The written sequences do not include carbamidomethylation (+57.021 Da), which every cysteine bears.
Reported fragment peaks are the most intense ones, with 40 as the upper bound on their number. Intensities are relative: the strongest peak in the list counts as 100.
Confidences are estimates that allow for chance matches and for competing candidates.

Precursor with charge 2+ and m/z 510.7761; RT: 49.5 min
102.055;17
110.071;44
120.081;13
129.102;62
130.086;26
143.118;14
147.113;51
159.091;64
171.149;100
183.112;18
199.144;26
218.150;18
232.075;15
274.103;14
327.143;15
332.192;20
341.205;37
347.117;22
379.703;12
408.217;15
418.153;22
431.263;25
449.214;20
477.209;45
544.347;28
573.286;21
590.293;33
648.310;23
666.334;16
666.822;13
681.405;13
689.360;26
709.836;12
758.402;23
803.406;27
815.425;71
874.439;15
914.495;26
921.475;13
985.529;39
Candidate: (pyro)-QVEHLVNAK [0.99]
Modified residues: cyclisation to pyroglutamate on the N-terminus; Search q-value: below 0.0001; Measured neutral mass: 1019.538 Da
What each peak is:
147.113 → y1
218.150 → y2
332.192 → y3
431.263 → y4
544.347 → y5
681.405 → y6
341.205 → y6 2+
477.209 → b4
590.293 → b5
689.360 → b6
803.406 → b7
874.439 → b8
129.102 → y1-H2O
130.086 → y1-NH3
183.112 → a2
449.214 → a4
102.055 → Imm-E
110.071 → Imm-H

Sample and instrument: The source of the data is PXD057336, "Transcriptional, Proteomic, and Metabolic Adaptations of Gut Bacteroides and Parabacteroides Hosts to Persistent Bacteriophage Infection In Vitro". Digestion was done with trypsin. MS2 spectra: HCD, acquired on Orbitrap Exploris 480.